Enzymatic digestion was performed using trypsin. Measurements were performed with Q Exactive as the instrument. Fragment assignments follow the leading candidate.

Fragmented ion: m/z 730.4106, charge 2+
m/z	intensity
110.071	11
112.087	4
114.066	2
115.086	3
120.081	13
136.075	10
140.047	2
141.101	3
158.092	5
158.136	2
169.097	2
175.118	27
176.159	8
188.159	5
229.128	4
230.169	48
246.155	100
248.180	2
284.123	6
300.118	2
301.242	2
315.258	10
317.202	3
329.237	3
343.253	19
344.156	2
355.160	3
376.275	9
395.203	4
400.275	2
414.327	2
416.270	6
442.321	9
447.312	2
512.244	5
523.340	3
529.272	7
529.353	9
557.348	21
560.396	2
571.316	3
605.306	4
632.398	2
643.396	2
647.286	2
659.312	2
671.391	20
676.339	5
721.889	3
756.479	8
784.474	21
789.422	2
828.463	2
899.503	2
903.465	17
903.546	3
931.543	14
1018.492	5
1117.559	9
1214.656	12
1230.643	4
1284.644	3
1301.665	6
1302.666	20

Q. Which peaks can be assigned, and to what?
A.
112.087  R-NH3 immonium
120.081  F immonium
141.101  int(PA-CO)
158.092  y1-NH3
169.097  int(PA)
175.118  y1
229.128  y2-NH3
230.169  tag ion
246.155  y2
284.123  int(PAD)
315.258  a1
343.253  b1
344.156  y3-NH3
355.160  int(PADA)
414.327  a2
442.321  b2
512.244  y5-NH3
529.272  y5
529.353  a3
557.348  b3
643.396  a4
659.312  y6-NH3
671.391  b4
676.339  y6
721.889  parent-NH3^2
756.479  a5
784.474  b5
789.422  y7
903.465  y8
903.546  a6
931.543  b6
1018.492  y9
1117.559  y10
1214.656  b9

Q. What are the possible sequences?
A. (tmt)-LVDNIFPADAR, firm